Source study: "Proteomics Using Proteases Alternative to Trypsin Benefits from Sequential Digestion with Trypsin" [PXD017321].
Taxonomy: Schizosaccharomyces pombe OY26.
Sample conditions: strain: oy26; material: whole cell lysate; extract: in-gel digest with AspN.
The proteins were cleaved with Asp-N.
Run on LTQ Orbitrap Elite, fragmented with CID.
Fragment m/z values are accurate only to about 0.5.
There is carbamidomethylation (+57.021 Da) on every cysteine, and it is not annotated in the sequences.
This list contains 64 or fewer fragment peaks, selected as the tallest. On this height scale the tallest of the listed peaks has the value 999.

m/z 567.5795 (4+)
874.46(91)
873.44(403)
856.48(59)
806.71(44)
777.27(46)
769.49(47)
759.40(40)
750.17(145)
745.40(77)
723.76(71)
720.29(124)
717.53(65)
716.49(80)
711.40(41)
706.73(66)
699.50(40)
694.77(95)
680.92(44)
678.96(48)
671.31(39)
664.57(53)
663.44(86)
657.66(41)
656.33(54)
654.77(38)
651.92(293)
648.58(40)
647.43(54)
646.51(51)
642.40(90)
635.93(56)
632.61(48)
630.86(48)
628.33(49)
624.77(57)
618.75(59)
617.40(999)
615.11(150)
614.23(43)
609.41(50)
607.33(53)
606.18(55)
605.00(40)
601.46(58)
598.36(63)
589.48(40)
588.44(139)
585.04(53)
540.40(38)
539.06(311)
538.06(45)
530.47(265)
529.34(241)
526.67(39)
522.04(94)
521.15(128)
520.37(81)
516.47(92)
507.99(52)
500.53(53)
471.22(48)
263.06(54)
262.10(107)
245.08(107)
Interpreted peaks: 588.44 y5, 716.49 y6 +Q, 520.37 y9^2 +PIL, 750.17 y13^2, 651.92 y17^3, 694.77 y18^3 +K, 656.33 b6, 769.49 b7 +I, 856.48 b8 +S, 615.11 b11^2 +EKD, 663.44 b12^2 +P, 720.29 b13^2 +I, 529.34 a5, 589.48 y5 iso1
Best candidate: DAKIEVISEKDPILQSVRKV, 0.99
Elemental formula: C100H175N27O32; Precursor error: -0.3 ppm; Share of listed intensity explained: 26%; Cleavages seen: 10 of 19; Precursor neutral mass: 2266.289 Da; Residues the ladder does not order: D1-A2, I4-V6, E9-D11, S16-V20